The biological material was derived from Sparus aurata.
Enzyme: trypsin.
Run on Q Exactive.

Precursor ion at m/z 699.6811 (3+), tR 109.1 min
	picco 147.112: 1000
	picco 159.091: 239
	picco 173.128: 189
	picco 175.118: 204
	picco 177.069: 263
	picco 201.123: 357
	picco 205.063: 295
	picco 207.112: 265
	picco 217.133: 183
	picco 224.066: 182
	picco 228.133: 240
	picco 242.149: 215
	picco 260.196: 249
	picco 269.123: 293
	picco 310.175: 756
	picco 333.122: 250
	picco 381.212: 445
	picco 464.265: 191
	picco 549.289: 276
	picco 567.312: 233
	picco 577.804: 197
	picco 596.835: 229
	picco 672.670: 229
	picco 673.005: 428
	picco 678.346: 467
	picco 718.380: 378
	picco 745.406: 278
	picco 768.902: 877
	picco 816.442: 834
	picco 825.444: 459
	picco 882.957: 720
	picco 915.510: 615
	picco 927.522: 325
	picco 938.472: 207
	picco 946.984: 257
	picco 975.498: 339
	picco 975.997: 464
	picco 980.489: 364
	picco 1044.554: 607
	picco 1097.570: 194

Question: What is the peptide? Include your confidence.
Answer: M(ox)GQDLTNEERNLLSVAYK
Match confidence: very high

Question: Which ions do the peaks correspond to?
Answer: y1 (147.112); internal LS-CO (173.128); a2 (177.069); internal LS (201.123); b2 (205.063); internal NL (228.133); b3-CH4SO (269.123); y2 (310.175); b3 (333.122); y3 (381.212); y5 (567.312); y10(2+) (596.835); prec-CH4SO(3+) (678.346); y12(2+) (718.380); y13(2+) (768.902); y14-H2O(2+) (816.442); y14(2+) (825.444); y15(2+) (882.957); y16-NH3(2+) (938.472); y16(2+) (946.984); y17(2+) (975.498); y17(2+)+i (975.997)